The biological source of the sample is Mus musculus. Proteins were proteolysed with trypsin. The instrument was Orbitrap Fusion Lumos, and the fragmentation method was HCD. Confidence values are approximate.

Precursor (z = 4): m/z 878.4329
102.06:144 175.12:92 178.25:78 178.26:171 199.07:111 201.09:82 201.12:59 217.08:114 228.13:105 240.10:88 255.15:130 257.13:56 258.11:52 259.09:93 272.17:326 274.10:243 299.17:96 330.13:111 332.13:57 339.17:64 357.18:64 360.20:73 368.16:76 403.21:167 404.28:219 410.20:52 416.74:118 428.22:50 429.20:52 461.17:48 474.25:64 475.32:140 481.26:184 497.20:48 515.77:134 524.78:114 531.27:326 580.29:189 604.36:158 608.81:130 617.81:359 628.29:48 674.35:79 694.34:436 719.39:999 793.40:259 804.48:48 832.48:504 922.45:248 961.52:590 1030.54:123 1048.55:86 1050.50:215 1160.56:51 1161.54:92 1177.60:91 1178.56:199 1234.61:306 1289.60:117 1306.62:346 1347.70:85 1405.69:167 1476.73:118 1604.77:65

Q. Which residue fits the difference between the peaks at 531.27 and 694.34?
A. The residue matching the gap of 163.07 is tyrosine (Y), residue mass 163.06.

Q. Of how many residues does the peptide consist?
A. Length: 29 residues.

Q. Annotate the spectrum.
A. 175.12 is y1 +R, 272.17 is y2 +P, 403.21 is y3 +M, 474.25 is y4 +A, 531.27 is y5 +G, 694.34 is y6 +Y, 793.40 is y7 +V, 922.45 is y8 +E, 1050.50 is y9 +Q, 1178.56 is y10 +Q, 1306.62 is y11 +Q, 1405.69 is y12 +V, 1476.73 is y13 +A, 404.28 is b1 +[TMTpro]-V, 475.32 is b2 +A, 604.36 is b3 +E, 719.39 is b4 +D, 832.48 is b5 +L, 961.52 is b6 +E, 1048.55 is b7 +S, 1177.60 is b8 +E, 1234.61 is b9 +G, 1347.70 is b10 +L, 255.15 is y2-NH3, 1160.56 is y10-H2O, 1161.54 is y10-NH3, 1289.60 is y11-NH3, 1030.54 is b7-H2O, 804.48 is a5, 199.07 is internal ES-H2O, 201.09 is internal AE, 217.08 is internal ES, 228.13 is internal VQ, 240.10 is internal QE-H2O, 257.13 is internal QQ, 258.11 is internal QE, 259.09 is internal EE, 274.10 is internal SEG, 299.17 is internal VQA, 330.13 is internal AEE, 332.13 is internal MAE, 339.17 is internal EVQ-H2O, 357.18 is internal EVQ, 428.22 is internal EVQA, 429.20 is internal AEDL, 461.17 is internal MAEE, 102.06 is imm(E)

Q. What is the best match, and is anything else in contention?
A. [TMTpro]-VAEDLESEGLMAEEVQAVQQQEVYGAMPR
Estimated confidence: very high
Also possible: none

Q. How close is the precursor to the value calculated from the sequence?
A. m/z (calc) = 878.4317; error = +1.3 ppm.